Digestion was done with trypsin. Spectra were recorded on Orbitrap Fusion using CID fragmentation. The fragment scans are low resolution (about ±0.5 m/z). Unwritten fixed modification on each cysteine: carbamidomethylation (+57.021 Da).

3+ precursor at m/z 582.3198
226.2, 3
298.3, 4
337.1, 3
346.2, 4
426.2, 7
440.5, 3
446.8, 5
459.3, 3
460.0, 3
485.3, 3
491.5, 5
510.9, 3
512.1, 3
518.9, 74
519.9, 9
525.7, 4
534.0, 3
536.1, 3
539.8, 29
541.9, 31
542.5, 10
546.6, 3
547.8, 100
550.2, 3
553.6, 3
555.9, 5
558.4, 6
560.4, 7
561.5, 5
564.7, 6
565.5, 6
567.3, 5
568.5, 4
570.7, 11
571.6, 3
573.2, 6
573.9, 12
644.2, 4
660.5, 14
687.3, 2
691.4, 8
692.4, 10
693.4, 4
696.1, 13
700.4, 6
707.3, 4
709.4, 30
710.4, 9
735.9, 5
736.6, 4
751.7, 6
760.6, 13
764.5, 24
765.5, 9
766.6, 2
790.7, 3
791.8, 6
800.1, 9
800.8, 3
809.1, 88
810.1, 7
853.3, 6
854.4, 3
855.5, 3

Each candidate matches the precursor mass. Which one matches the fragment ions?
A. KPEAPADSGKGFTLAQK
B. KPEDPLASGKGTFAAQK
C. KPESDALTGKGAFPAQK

KPEAPADSGKGFTLAQK, listed as A. Matched b and y ion counts: 21 for A, 12 for B and 9 for C.

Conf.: 0.99
Peak identities: 346.2: y(3) | 459.3: y(4) | 560.4: y(5) | 707.3: y(6) | 764.5: y(7) | 446.8: y(8)²⁺ | 518.9: y(10)²⁺ | 660.5: y(13)²⁺ | 696.1: y(14)²⁺ | 760.6: y(15)²⁺ | 809.1: y(16)²⁺ | 539.8: y(16)³⁺ | 226.2: b(2) | 426.2: b(4) | 709.4: b(7) | 853.3: b(9) | 542.5: y(5)-H2O | 692.4: b(7)-NH3 | 691.4: b(7)-H2O or b(14)-H2O²⁺ | 800.1: b(16)²⁺ or y(16)-H2O²⁺ | 693.4: b(7)-NH3+i | 710.4: b(7)+i | 765.5: y(7)+i | 854.4: b(9)+i